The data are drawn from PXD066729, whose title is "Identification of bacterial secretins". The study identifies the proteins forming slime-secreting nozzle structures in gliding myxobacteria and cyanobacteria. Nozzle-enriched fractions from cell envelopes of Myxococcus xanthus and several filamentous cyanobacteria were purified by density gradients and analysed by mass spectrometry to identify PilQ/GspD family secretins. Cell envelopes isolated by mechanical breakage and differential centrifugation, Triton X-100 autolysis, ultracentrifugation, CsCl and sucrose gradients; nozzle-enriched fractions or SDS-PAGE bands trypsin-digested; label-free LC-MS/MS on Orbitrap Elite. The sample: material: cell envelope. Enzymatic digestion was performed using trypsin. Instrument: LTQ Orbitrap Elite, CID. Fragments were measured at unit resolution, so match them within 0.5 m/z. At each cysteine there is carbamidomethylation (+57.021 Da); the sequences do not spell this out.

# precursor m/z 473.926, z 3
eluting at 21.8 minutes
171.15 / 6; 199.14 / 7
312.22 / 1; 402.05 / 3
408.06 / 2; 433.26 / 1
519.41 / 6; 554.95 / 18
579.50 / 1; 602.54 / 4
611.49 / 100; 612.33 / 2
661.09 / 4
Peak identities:
- y10++, 519.41
- y11++ +A, 554.95
- y12++ +I, 611.49
- y12+++, 408.06
- y13++ +V, 661.09
- b2 +VV, 199.14
- b3 +I, 312.22
- y12-H2O++, 602.54
- a2, 171.15
Likeliest peptide: VVIATAGTGAEM[Oxidation]KR (almost certain)
Elemental formula: C59H106N18O20S
Theoretical neutral mass: 1418.7551 Da
Share of listed intensity explained: 95%
Neutral mass: 1418.756 Da
Peptide ends: one end was not made by the enzyme